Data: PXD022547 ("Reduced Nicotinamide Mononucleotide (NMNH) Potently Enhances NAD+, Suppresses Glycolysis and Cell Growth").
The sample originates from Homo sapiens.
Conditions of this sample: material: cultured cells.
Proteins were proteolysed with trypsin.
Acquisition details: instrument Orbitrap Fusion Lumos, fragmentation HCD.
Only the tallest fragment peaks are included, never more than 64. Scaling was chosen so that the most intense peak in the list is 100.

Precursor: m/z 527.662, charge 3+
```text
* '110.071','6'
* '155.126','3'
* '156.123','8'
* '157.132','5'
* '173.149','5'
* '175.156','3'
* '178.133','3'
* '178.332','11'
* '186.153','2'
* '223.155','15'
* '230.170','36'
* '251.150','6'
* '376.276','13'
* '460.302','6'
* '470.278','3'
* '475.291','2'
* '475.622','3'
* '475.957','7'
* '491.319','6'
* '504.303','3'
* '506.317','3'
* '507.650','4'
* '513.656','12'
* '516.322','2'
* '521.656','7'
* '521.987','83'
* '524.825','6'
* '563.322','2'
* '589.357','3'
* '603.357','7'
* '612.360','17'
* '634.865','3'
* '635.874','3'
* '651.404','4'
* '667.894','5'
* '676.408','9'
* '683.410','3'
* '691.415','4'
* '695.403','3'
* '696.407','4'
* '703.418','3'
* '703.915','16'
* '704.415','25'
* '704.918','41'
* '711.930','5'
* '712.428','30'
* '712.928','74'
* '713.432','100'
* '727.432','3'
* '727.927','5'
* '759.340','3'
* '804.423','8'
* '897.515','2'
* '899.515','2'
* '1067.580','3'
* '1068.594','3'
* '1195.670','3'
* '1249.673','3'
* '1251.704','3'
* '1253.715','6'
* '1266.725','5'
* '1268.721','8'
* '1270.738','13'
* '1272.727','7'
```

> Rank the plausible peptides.
(tmt)-FREGK(tmt)EK(tmt) (90%)

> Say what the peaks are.
- 230.170: tag ion
- 376.276: y1
- 460.302: y4(2+)
- 516.322: b2-NH3
- 521.656: precursor-H2O(3+)
- 521.987: precursor-NH3(3+)
- 524.825: y5(2+)
- 603.357: b6(2+)

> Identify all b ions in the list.
b6.

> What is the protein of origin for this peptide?
ATP-dependent RNA helicase DDX19A (DDX19A, Q9NUU7), residues 378 to 384 (shared; other genes: 1).

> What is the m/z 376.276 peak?
The peak at m/z 376.276 is assigned to y1, which represents the last residue (K), charge 1+.